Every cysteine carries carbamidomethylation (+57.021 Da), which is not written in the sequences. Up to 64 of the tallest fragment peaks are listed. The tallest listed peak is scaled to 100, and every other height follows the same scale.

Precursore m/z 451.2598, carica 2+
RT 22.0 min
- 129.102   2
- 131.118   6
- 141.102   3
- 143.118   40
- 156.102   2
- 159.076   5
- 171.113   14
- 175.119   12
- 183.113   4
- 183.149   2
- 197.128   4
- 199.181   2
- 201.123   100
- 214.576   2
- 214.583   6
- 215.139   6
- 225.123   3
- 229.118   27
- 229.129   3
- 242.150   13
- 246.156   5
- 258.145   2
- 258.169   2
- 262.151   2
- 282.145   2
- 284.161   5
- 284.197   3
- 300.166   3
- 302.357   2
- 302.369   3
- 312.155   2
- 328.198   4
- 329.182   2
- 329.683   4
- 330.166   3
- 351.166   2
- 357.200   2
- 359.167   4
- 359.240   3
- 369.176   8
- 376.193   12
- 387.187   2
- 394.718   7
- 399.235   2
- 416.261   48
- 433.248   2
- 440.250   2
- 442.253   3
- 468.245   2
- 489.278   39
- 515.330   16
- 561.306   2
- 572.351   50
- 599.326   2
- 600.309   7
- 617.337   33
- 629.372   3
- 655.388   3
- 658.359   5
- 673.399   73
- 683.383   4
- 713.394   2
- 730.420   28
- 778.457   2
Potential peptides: {"DLTGVGIAR": "99%"}
PTMs: none; Formula: C38H68N12O13; Calculated mass: 900.5029 Da; Explained intensity: 68%; Bond coverage: 7 of 8; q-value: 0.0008; From protein: CAP domain-containing protein (NCTC12000_01035, A0A378K2B5); Position in protein: 137-145; Measured neutral mass: 900.505 Da; Cleavage: one end was not made by the enzyme; Order taken from the database: D1-L2
Interpreted peaks: 143.118 = int GI-CO | 159.076 = int TG | 171.113 = int GI | 175.119 = y1 | 197.128 = int LT-H2O | 201.123 = a2 | 215.139 = int LT | 229.118 = b2 | 229.129 = y2-NH3 | 242.150 = int GIA | 246.156 = y2 | 258.145 = int TGV | 258.169 = y5++ | 312.155 = b3-H2O | 328.198 = y7-H2O++ | 330.166 = b3 | 359.240 = y3 | 369.176 = b4-H2O | 387.187 = b4 | 399.235 = y4-NH3 | 416.261 = y4 | 442.253 = precursor-H2O++ | 468.245 = b5-H2O | 515.330 = y5 | 572.351 = y6 | 655.388 = y7-H2O | 673.399 = y7

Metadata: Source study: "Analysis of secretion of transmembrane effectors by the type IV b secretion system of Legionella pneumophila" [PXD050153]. The sample was prepared from Legionella pneumophila. Digested with trypsin. Recorded with HCD fragmentation (instrument: Q Exactive).